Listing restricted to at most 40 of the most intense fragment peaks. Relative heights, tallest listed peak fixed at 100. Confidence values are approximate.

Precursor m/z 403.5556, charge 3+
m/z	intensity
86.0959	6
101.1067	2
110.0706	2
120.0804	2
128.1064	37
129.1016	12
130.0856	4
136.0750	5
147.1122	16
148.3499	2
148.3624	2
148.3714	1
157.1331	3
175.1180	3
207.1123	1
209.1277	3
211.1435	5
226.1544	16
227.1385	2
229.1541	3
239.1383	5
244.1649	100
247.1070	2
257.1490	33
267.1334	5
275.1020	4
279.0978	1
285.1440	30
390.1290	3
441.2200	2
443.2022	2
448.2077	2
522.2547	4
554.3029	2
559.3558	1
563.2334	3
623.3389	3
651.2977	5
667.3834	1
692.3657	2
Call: HSFAVLLHER
Chance of being right: 90%
PTMs: none; Precursor error: -1.0 ppm; Intensity explained: 6%; Observed mass: 1207.645 Da; Order not shown by the fragments: H1-A4, H8-E9
Assigned peaks: {"86.0959": "imm. L/I", "175.1180": "y1", "441.2200": "y3", "554.3029": "y4", "110.0706": "imm. H", "120.0804": "imm. F", "443.2022": "b4", "667.3834": "y5"}

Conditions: Sample details: organism: Saccharomyces cerevisiae. Digestion of the proteins employed trypsin. For these spectra the fragmentation method was HCD.